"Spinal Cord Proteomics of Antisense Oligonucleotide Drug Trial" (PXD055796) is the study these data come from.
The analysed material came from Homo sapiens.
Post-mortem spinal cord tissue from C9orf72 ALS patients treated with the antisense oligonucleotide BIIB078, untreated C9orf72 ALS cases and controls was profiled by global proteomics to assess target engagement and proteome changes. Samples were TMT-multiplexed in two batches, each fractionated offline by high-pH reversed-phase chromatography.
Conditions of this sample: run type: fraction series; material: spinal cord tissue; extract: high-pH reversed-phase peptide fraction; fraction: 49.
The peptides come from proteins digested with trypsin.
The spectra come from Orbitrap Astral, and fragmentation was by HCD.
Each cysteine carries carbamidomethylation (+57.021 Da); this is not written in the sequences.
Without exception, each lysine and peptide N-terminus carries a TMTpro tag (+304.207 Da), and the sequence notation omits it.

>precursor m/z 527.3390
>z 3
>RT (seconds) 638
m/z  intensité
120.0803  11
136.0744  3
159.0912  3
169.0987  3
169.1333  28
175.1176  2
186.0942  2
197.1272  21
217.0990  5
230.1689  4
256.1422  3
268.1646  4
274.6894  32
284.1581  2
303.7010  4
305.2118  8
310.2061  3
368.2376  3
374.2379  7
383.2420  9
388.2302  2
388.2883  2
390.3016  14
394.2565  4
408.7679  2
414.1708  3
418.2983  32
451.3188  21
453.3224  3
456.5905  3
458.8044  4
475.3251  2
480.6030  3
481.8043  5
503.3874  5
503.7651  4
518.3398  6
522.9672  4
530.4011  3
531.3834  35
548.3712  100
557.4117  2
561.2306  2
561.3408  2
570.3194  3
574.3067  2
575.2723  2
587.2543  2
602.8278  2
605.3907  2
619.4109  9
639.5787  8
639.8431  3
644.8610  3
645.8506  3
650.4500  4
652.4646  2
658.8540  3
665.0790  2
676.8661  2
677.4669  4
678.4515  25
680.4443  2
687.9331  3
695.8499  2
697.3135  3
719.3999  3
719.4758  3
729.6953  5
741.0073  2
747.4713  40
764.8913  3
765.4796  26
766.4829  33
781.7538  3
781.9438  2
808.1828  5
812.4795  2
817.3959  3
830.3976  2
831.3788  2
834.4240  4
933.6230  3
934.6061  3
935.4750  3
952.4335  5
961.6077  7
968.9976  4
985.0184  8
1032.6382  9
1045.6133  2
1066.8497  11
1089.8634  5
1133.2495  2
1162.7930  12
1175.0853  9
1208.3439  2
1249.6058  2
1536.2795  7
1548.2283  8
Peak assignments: immonium F at 120.0803 | int AP at 169.0987 | int PV-CO at 169.1333 | int PV at 197.1272 | int PVA at 268.1646 | y2²⁺ at 274.6894 | int SPV at 284.1581 | whole tag at 305.2118 | y3²⁺ at 310.2061 | a1 at 390.3016 | b1 at 418.2983 | y1 at 451.3188 | a2 at 503.3874 | b2 at 531.3834 | y2 at 548.3712 | y3 at 619.4109 | a3 at 650.4500 | b3 at 678.4515 | b4-H2O at 747.4713 | b4 at 765.4796 | b6 at 961.6077 | b7 at 1032.6382
Peptide candidates:
#1 IIFSPVAPK	0.99
Elemental formula: C64[13C]14H128N12[15N]4O17; Calculated monoisotopic mass: 1578.9994 Da; Backbone bonds with an ion: 7 of 8; From protein: UDP-N-acetylglucosamine--peptide N-acetylglucosaminyltransferase 110 kDa subunit (OGT, O15294); Protein positions: 900-908; Taxon: Homo sapiens; Measured neutral mass: 1578.995 Da; Order taken from the database: P5-V6